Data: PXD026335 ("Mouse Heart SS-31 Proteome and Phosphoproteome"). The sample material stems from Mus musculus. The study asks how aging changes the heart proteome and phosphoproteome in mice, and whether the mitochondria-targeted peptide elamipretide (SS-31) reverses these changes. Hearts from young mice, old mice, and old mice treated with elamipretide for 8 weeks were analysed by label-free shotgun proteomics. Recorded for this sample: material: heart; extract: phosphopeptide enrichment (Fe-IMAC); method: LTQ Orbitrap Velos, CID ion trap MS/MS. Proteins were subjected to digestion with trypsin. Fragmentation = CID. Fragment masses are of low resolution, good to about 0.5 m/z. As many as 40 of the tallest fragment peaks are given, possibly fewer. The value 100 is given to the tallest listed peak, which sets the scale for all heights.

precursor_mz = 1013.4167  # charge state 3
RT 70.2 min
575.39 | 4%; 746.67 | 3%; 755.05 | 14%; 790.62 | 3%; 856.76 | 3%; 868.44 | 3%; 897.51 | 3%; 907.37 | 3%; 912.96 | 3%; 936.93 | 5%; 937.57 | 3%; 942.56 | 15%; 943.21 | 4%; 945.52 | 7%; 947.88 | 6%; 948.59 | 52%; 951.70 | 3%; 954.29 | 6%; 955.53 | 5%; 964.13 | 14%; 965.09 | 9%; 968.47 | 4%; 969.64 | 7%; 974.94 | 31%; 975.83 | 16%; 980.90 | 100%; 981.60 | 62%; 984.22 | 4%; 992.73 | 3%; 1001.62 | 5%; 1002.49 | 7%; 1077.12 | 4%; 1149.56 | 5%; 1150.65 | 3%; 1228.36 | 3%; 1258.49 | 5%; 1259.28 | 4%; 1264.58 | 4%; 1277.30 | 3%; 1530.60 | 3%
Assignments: y(9) 1002.49 | y(10) 1149.56 | y(10)++ 575.39 | y(11) 1264.58 | y(13)++ 755.05 | b(14) 1530.60 | b(17)++ 945.52 | y(23)-H3PO4++ 1277.30 | y(26)-H2O+++ or y(26)-NH3+++ 964.13 | precursor-H3PO4+++ 980.90 | y(10) 13C 1150.65
Best candidate: MGQAGSTIS[+79.9663]NS[+79.9663]HAQPFDFPDDSQNAKK (0.25); MGQAGS[+79.9663]TISNS[+79.9663]HAQPFDFPDDSQNAKK (0.25); MGQAGS[+79.9663]TIS[+79.9663]NSHAQPFDFPDDSQNAKK (0.15); MGQAGST[+79.9663]ISNS[+79.9663]HAQPFDFPDDSQNAKK (0.10); something else (0.25)